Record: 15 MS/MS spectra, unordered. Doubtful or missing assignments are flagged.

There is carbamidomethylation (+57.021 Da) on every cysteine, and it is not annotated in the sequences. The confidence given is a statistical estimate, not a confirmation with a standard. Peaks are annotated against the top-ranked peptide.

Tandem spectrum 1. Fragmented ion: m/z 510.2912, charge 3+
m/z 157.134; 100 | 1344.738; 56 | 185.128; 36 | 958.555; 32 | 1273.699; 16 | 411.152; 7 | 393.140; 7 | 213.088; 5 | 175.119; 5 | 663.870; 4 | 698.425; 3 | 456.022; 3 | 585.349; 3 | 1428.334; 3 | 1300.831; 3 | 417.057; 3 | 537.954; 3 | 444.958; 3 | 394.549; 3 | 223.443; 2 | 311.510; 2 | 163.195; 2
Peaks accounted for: 175.119 is y1 +R | 958.555 is y8 | 1273.699 is y11 +SLD | 1344.738 is y12 +A | 185.128 is b2 +AL | 585.349 is y5-NH3 | 698.425 is y6-NH3 | 663.870 is y12-H2O(2+) | 157.134 is a2
Hits: {"ALASLDGWITGLRR": "90%"}
Molecular formula: C68H113N21O19 | Backbone bonds with an ion: 4 of 13 | Order not shown by the fragments: A1-L2, S4-D6, G7-R13

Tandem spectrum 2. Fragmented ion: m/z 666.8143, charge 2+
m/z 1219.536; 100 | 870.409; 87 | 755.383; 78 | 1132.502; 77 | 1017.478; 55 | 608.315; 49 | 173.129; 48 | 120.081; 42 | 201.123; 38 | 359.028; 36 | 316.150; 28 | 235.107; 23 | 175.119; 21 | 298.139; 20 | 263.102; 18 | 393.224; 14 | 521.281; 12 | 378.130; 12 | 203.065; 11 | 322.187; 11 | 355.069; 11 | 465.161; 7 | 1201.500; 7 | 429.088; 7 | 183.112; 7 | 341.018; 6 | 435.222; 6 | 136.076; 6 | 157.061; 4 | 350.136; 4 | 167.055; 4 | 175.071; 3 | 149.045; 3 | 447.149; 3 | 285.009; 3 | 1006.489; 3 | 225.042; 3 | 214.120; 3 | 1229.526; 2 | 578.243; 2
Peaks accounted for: 175.119 is y1 +R | 322.187 is y2 +F | 393.224 is y3 +A | 521.281 is y4 +Q | 608.315 is y5 +S | 755.383 is y6 +F | 870.409 is y7 +D | 1017.478 is y8 +F | 1132.502 is y9 +D | 1219.536 is y10 +S | 201.123 is b2 +IS | 316.150 is b3 +D | 578.243 is b5 +FD | 183.112 is b2-H2O | 298.139 is b3-H2O | 173.129 is a2 | 175.071 is SD-CO internal | 203.065 is SD internal | 235.107 is FS internal | 263.102 is DF internal | 350.136 is SDF internal | 378.130 is DFD internal | 465.161 is SDFD internal | 120.081 is immonium F
Hits: {"ISDFDFSQAFR": "99%"}
Molecular formula: C61H85N15O19 | Backbone bonds with an ion: 10 of 10 | Order not shown by the fragments: none

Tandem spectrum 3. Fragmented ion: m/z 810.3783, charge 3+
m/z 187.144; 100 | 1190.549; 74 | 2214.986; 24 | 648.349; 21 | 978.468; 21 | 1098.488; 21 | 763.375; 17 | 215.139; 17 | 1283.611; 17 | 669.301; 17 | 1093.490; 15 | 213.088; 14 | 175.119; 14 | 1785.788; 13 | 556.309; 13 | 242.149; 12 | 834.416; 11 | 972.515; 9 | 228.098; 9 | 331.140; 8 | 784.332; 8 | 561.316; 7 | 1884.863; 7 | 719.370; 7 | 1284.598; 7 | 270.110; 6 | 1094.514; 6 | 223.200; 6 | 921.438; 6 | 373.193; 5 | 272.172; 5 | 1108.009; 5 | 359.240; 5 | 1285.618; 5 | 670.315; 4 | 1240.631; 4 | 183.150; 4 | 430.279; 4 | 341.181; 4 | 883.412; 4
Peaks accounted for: 175.119 is y1 +R | 669.301 is y5 | 784.332 is y6 +D | 883.412 is y7 +V | 1098.488 is y9 +NT | 1283.611 is y11 +GK | 1785.788 is y16 | 1884.863 is y17 +V | 2214.986 is y20 +SGW | 1108.009 is y20(2+) | 215.139 is b2 +TI | 341.181 is b4-H2O | 187.144 is a2 | 331.140 is SGW internal
Hits: {"TISGWVCGDAVGKNTVDYMAER": "90%"}
Molecular formula: C103H161N29O35S2 | Backbone bonds with an ion: 9 of 21 | Order not shown by the fragments: T1-I2, S3-W5, C7-V11, G12-K13, N14-T15, Y18-E21

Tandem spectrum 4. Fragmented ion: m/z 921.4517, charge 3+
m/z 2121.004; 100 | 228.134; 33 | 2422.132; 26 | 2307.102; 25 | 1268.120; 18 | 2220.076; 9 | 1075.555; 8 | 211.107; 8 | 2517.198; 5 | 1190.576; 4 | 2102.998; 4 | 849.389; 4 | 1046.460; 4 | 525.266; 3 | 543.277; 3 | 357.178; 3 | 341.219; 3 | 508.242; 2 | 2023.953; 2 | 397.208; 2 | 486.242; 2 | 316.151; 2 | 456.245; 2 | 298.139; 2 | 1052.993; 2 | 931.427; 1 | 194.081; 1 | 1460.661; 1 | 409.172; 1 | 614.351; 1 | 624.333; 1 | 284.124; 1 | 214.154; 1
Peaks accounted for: 486.242 is y4 | 849.389 is y7 +FSE | 1075.555 is y9 +LL | 1190.576 is y10 +D | 2023.953 is y17 | 2121.004 is y18 +P | 2220.076 is y19 +V | 2307.102 is y20 +S | 2422.132 is y21 +D | 1268.120 is y22(2+) +L | 228.134 is b2 +VQ | 341.219 is b3 +L | 456.245 is b4 +D | 543.277 is b5 +S | 2102.998 is y18-H2O | 2517.198 is y22-H2O | 211.107 is b2-NH3 | 525.266 is b5-H2O | 624.333 is b6-H2O | 298.139 is LDS-H2O internal | 316.151 is LDS internal | 357.178 is QLD internal
Hits: {"VQLDSVPSTCTRLDDLLFSESHSR": "90%"}
Molecular formula: C116H188N34O42S | Backbone bonds with an ion: 10 of 23 | Order not shown by the fragments: V1-Q2, S8-D14, F18-E20, S21-R24

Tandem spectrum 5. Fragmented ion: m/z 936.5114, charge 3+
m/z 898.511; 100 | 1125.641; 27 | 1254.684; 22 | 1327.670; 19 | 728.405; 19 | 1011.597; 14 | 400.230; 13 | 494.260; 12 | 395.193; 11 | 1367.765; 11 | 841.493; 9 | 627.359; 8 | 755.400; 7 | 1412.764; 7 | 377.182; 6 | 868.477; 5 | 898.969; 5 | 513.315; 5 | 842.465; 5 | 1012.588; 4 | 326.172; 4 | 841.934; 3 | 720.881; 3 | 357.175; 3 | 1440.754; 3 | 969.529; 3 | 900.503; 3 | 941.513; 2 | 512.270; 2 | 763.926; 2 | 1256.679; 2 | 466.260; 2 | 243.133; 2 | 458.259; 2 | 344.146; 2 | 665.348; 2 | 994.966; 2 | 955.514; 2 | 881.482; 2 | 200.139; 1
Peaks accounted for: 400.230 is y4 | 513.315 is y5 +L | 627.359 is y6 +N | 728.405 is y7 +T | 841.493 is y8 +L | 898.511 is y9 +G | 1011.597 is y10 +I | 1125.641 is y11 +N | 1254.684 is y12 +E | 1367.765 is y13 +L | 326.172 is b3 +(-17.03)-QLT | 512.270 is b5 +SV | 755.400 is b7 +KD | 868.477 is b8 +L | 969.529 is b9 +T | 1327.670 is b12 +KDD | 1440.754 is b13 +I | 720.881 is b13(2+) | 841.934 is b15(2+) +LE | 898.969 is b16(2+) +N | 955.514 is b17(2+) +I | 881.482 is y9-NH3 | 395.193 is b4-H2O | 494.260 is b5-H2O | 1412.764 is a13 | 243.133 is LE internal | 344.146 is DDI internal | 357.175 is LEN internal | 458.259 is KDLT internal
Hits: {"(-17.03)-QLTSVKDLTKDDILENIGLTNLGPAR": "99%"}
Molecular formula: C122H207N33O42 | Backbone bonds with an ion: 16 of 25 | Order not shown by the fragments: Q1-T3, S4-V5, K6-D7, K10-D12, G23-R26

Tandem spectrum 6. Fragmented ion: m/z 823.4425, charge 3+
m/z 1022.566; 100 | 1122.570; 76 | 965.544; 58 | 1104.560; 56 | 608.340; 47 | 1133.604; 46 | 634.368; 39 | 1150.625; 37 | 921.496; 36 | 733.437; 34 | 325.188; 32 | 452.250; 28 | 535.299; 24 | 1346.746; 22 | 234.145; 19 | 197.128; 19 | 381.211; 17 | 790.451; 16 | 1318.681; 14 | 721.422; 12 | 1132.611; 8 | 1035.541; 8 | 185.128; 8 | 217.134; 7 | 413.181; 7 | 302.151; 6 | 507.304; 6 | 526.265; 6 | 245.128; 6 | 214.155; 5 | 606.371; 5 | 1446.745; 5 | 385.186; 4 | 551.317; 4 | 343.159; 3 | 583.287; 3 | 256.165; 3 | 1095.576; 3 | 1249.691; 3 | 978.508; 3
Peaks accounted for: 234.145 is y2 +SK | 381.211 is y3 +F | 452.250 is y4 +A | 551.317 is y5 +V | 608.340 is y6 +G | 721.422 is y7 +L | 965.544 is y9 +PF | 1022.566 is y10 +G | 1150.625 is y11 +Q | 1249.691 is y12 +V | 1346.746 is y13 +P | 185.128 is b2 +AL | 256.165 is b3 +A | 535.299 is b6 +AAH | 634.368 is b7 +V | 733.437 is b8 +V | 790.451 is b9 +G | 921.496 is b10 +M | 1035.541 is b12 +GG | 1122.570 is b13 +S | 1318.681 is b15 +PV | 1446.745 is b16 +Q | 1132.611 is y11-H2O | 1133.604 is y11-NH3 | 1104.560 is b13-H2O | 507.304 is a6 | 606.371 is a7 | 197.128 is PV internal | 217.134 is PF-CO internal | 245.128 is PF internal | 302.151 is GPF internal | 325.188 is PVQ internal
Hits: {"ALAAAHVVGMGGSPVQGPFLGVAFSK": "99%"}
Molecular formula: C113H178N30O30S | Backbone bonds with an ion: 19 of 25 | Order not shown by the fragments: A1-L2, A4-H6, P18-F19, S25-K26

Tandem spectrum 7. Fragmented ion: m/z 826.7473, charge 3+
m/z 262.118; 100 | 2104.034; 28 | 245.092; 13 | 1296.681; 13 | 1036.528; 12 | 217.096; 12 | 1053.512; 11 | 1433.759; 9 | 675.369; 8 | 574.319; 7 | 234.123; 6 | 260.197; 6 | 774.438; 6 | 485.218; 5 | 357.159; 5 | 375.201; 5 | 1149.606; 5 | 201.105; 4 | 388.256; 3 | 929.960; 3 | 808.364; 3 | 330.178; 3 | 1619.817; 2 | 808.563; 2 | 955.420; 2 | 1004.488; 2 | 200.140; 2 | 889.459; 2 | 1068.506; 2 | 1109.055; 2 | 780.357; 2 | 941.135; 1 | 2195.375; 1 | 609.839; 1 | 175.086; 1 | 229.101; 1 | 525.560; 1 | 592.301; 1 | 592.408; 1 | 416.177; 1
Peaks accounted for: 260.197 is y2 +LK | 388.256 is y3 +Q | 574.319 is y5 +GE | 675.369 is y6 +T | 774.438 is y7 +V | 889.459 is y8 +D | 1036.528 is y9 +F | 1149.606 is y10 +L | 1296.681 is y11 +F | 1433.759 is y12 +H | 1619.817 is y13 +W | 2104.034 is y17 | 1109.055 is y18(2+) +L | 262.118 is b2 +FN | 375.201 is b3 +L | 929.960 is y15-NH3(2+) | 245.092 is b2-NH3 | 234.123 is a2 | 201.105 is PM-CO internal | 229.101 is PM internal | 357.159 is PMQ internal | 416.177 is TGEQ internal | 485.218 is PMQQ internal
Hits: {"FNLPMQQWHFLFDVTGEQLK": "99%"}
Molecular formula: C117H168N28O30S | Backbone bonds with an ion: 13 of 19 | Order not shown by the fragments: F1-N2, P4-Q7, G16-E17, L19-K20

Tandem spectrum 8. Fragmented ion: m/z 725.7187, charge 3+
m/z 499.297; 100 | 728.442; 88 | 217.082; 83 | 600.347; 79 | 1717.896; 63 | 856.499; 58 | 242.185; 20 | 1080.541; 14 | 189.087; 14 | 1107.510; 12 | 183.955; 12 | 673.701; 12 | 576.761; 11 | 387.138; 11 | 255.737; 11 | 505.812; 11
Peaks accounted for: 499.297 is y5 | 600.347 is y6 +T | 728.442 is y7 +K | 856.499 is y8 +Q | 1717.896 is y17 | 217.082 is b2 +SE | 189.087 is a2 | 242.185 is LK internal
Hits: {"SELKDAGYGGVEIQKTPVGAR": "90%"}
Molecular formula: C94H155N27O32 | Backbone bonds with an ion: 6 of 20 | Order not shown by the fragments: S1-E2, L3-K4, D5-I13, P17-R21

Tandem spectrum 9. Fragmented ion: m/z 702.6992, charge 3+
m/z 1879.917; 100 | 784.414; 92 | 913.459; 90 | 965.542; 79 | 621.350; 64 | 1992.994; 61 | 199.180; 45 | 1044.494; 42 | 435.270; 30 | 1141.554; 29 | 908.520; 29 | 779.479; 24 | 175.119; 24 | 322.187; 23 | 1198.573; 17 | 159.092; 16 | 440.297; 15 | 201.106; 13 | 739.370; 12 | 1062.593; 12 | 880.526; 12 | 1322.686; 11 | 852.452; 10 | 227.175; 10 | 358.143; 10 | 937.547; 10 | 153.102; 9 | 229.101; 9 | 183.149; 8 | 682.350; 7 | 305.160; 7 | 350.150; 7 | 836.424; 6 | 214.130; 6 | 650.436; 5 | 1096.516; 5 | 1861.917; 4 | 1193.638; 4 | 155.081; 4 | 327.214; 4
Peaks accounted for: 175.119 is y1 +R | 322.187 is y2 +F | 435.270 is y3 +I | 621.350 is y4 +W | 784.414 is y5 +Y | 913.459 is y6 +E | 1044.494 is y7 +M | 1141.554 is y8 +P | 1198.573 is y9 +G | 1879.917 is y15 | 1992.994 is y16 +L | 227.175 is b2 +IL | 440.297 is b4 +GR | 650.436 is b6 +PL | 779.479 is b7 +E | 908.520 is b8 +E | 965.542 is b9 +G | 1062.593 is b10 +P | 1193.638 is b11 +M | 1322.686 is b12 +E | 305.160 is y2-NH3 | 1861.917 is y15-H2O | 199.180 is a2 | 880.526 is a8 | 937.547 is a9 | 155.081 is GP internal | 201.106 is PM-CO internal | 214.130 is GR internal | 229.101 is PM internal | 327.214 is LGR internal | 350.150 is YW internal | 358.143 is PME internal | 159.092 is immonium W
Hits: {"ILGRPLEEGPMEYWIFR": "99%"}
Molecular formula: C99H148N24O25S | Backbone bonds with an ion: 14 of 16 | Order not shown by the fragments: G3-R4, P5-L6

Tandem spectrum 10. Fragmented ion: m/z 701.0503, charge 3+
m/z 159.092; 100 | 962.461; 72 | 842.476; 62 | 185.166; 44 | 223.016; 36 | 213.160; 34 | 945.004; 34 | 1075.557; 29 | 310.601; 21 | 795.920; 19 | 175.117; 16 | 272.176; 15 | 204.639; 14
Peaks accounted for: 175.117 is y1 +R | 962.461 is y8 | 1075.557 is y9 +I | 945.004 is y16(2+) | 213.160 is b2 +IV | 185.166 is a2 | 159.092 is immonium W
Hits: {"IVWLTGIDKIEVEDAIMR": "60%"}

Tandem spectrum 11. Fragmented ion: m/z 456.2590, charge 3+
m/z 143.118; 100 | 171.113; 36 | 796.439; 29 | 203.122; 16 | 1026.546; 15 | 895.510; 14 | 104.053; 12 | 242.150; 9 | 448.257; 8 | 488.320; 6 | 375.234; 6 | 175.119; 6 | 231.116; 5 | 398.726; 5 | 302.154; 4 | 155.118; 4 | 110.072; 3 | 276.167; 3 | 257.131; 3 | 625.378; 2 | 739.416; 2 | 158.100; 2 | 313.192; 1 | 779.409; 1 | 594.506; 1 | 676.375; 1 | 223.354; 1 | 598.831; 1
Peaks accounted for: 175.119 is y1 +R | 276.167 is y2 +T | 375.234 is y3 +V | 488.320 is y4 +I | 625.378 is y5 +H | 313.192 is y5(2+) | 739.416 is y6 +N | 796.439 is y7 +G | 398.726 is y7(2+) | 895.510 is y8 +V | 448.257 is y8(2+) | 1026.546 is y9 +M | 598.831 is y11(2+) +AV | 171.113 is b2 +GI | 242.150 is b3 +A | 779.409 is y7-NH3 | 143.118 is a2 | 203.122 is VM-CO internal | 231.116 is VM internal | 302.154 is AVM internal | 104.053 is immonium M | 110.072 is immonium H
Hits: {"GIAVMVGNHIVTR": "99%"}
Molecular formula: C59H103N19O16S | Backbone bonds with an ion: 11 of 12 | Order not shown by the fragments: G1-I2

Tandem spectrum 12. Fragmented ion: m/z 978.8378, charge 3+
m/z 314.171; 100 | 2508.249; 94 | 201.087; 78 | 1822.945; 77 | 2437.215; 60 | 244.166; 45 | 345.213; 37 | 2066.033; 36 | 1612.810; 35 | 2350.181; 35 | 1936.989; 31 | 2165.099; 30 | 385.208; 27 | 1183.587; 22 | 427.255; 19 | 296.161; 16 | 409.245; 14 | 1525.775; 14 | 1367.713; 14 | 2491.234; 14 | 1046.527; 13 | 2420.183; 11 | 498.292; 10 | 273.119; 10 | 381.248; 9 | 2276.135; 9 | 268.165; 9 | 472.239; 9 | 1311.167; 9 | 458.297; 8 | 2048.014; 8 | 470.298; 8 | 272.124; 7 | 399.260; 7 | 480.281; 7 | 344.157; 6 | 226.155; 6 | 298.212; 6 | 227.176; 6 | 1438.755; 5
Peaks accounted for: 244.166 is y2 +PK | 345.213 is y3 +T | 458.297 is y4 +I | 1046.527 is y9 | 1183.587 is y10 +H | 1367.713 is y12 +IA | 1438.755 is y13 +A | 1525.775 is y14 +S | 1612.810 is y15 +S | 1822.945 is y17 +PI | 1936.989 is y18 +N | 2066.033 is y19 +E | 2165.099 is y20 +V | 2350.181 is y22 +GQ | 2437.215 is y23 +S | 2508.249 is y24 +A | 1311.167 is y25(2+) +I | 201.087 is b2 +EA | 314.171 is b3 +I | 427.255 is b4 +I | 498.292 is b5 +A | 226.155 is y2-H2O | 2048.014 is y19-H2O | 2276.135 is y21-NH3 | 2420.183 is y23-NH3 | 2491.234 is y24-NH3 | 296.161 is b3-H2O | 409.245 is b4-H2O | 480.281 is b5-H2O | 399.260 is a4 | 470.298 is a5 | 227.176 is II internal | 273.119 is SGQ internal | 298.212 is AII internal | 344.157 is ASGQ internal | 385.208 is PISS internal
Hits: {"EAIIASGQVENPISSAIAHNNCTVITPK": "99%"}
Molecular formula: C125H208N36O43S | Backbone bonds with an ion: 18 of 27 | Order not shown by the fragments: E1-A2, G7-Q8, P12-I13, I17-A18, N20-V24, P27-K28

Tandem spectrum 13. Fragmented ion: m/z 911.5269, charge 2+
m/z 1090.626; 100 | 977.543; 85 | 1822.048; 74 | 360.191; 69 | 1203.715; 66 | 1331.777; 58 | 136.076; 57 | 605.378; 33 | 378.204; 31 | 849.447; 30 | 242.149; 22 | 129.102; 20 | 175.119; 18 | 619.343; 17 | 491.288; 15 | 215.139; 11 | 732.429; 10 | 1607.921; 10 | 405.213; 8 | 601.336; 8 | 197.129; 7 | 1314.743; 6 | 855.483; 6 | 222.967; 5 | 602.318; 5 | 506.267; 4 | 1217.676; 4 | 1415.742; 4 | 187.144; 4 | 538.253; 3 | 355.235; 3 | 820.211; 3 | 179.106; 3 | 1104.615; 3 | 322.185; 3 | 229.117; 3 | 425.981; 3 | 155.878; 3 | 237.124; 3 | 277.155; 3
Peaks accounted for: 175.119 is y1 +R | 322.185 is y2 +F | 605.378 is y5 +LAV | 849.447 is y7 +ED | 977.543 is y8 +K | 1090.626 is y9 +I | 1203.715 is y10 +I | 1331.777 is y11 +Q | 1607.921 is y13 +YL | 215.139 is b2 +IT | 378.204 is b3 +Y | 491.288 is b4 +L | 619.343 is b5 +Q | 732.429 is b6 +I | 1217.676 is b10 | 1314.743 is y11-NH3 | 197.129 is b2-H2O | 360.191 is b3-H2O | 601.336 is b5-H2O | 602.318 is b5-NH3 | 187.144 is a2 | 1822.048 is p | 229.117 is DL internal | 242.149 is LQ internal | 277.155 is YL internal | 355.235 is LQI internal | 405.213 is YLQ internal | 136.076 is immonium Y
Hits: {"ITYLQIIKEDLAVFR": "99%"}
Molecular formula: C86H140N20O23 | Backbone bonds with an ion: 10 of 14 | Order not shown by the fragments: I1-T2, E9-D10, L11-V13

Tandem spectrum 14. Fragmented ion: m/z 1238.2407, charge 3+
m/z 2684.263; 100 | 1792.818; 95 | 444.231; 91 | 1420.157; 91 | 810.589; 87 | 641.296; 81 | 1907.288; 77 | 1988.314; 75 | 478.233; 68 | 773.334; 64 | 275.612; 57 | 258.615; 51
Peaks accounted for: 478.233 is y4 | 641.296 is y5 +Y | 1792.818 is y15 | 1420.157 is y25(2+)
Hits: {"ANLSGANFVQAELSGANFEGANCKETLFMYAEMK": "60%"}

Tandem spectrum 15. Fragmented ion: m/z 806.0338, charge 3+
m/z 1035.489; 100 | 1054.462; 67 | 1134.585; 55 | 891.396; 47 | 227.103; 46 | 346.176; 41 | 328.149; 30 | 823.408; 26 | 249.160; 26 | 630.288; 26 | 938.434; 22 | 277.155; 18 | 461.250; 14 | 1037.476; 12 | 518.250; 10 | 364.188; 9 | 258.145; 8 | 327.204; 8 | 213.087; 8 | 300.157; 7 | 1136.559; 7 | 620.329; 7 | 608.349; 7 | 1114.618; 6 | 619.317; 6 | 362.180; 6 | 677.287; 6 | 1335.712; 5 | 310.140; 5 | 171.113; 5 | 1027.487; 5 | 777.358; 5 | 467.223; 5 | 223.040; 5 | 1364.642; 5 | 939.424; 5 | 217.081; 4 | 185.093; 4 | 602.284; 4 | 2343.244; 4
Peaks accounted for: 461.250 is y3 +WQK | 619.317 is y5 +SA | 823.408 is y7 +GF | 938.434 is y8 +D | 1035.489 is y9 +P | 518.250 is y9(2+) | 467.223 is b4 | 630.288 is b5 +Y | 777.358 is b6 +F | 891.396 is b7 +N | 1054.462 is b8 +Y | 258.145 is y2-NH3 | 602.284 is y5-NH3 | 185.093 is PD-CO internal | 213.087 is PD internal | 217.081 is TD internal | 227.103 is PE internal | 310.140 is PET-H2O internal | 328.149 is PET internal
Hits: {"LTDHYFNYPETPDGFSAWQK": "99%"}
Molecular formula: C113H150N26O34 | Backbone bonds with an ion: 10 of 19 | Order not shown by the fragments: L1-H4, P9-T11, G14-F15, S16-A17, W18-K20

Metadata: Sample organism: Nitrososphaera viennensis EN76. The sample was digested using trypsin. The mass spectrometer was Q Exactive Plus. Charge deconvolution was applied to those fragments whose charge was readable.